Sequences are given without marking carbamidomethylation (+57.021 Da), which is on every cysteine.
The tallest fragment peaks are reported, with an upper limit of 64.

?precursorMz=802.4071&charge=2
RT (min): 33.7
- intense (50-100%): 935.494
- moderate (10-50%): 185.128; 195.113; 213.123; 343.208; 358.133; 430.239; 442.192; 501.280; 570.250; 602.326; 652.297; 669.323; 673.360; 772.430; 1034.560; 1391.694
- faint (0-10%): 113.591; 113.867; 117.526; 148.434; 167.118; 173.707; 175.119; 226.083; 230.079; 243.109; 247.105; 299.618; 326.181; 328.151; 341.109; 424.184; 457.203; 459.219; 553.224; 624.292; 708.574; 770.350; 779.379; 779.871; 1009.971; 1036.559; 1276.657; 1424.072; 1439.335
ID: (ac)-AVDNQVYVATASPAR, 0.99
Chemical formula: C69H110N20O24; Error: -0.3 ppm; Backbone bonds with an ion: 12 of 14; Observed mass: 1602.800 Da
Explained peaks: 175.119 = y1, 185.128 = a2, 195.113 = b2-H2O, 213.123 = b2, 230.079 = int(DN), 243.109 = int(NQ), 326.181 = y3-NH3, 328.151 = b3, 343.208 = y3, 358.133 = int(DNQ), 424.184 = b4-H2O, 430.239 = y4, 442.192 = b4, 457.203 = int(VDNQ), 501.280 = y5, 553.224 = b5-NH3, 570.250 = b5, 602.326 = y6, 652.297 = b6-NH3, 669.323 = b6, 673.360 = y7, 772.430 = y8, 935.494 = y9, 1034.560 = y10, 1276.657 = y12, 1391.694 = y13

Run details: Sample species: Homo sapiens. Peptides were produced with trypsin as the protease. Ion dissociation was performed by HCD.